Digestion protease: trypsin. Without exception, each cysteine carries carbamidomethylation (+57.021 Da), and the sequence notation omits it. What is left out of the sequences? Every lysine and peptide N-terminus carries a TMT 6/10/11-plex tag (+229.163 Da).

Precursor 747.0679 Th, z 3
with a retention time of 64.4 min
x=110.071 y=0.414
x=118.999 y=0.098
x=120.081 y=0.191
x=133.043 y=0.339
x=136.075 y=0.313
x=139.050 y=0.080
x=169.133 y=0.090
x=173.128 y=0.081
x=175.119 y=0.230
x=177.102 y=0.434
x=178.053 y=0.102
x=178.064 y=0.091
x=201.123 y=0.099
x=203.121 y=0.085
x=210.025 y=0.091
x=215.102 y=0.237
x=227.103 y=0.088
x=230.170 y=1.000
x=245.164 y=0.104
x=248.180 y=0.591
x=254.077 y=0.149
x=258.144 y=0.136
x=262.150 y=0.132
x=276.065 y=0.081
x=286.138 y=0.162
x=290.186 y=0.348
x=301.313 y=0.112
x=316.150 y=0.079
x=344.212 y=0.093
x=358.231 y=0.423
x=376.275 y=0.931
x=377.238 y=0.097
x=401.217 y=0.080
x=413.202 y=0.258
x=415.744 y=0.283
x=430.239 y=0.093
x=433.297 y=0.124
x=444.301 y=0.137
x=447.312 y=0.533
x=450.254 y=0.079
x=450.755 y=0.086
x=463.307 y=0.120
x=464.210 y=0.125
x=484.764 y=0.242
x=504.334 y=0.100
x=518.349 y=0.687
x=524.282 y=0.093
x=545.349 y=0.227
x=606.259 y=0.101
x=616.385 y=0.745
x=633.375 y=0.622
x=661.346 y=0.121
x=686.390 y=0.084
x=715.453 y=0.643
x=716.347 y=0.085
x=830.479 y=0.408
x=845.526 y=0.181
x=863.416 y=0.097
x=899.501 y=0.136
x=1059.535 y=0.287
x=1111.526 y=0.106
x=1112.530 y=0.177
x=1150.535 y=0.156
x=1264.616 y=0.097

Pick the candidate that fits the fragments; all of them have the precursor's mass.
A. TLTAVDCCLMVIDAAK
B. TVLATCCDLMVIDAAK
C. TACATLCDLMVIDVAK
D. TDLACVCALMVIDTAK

Best fit: A

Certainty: confident, 99%
Peak assignments:
133.043: imm. C(cam)
230.170: intact tag
286.138: internal-AVD
376.275: y1
444.301: b2
447.312: y2
518.349: y3
545.349: b3
616.385: b4
633.375: y4
715.453: b5
830.479: b6
845.526: y6
1150.535: b8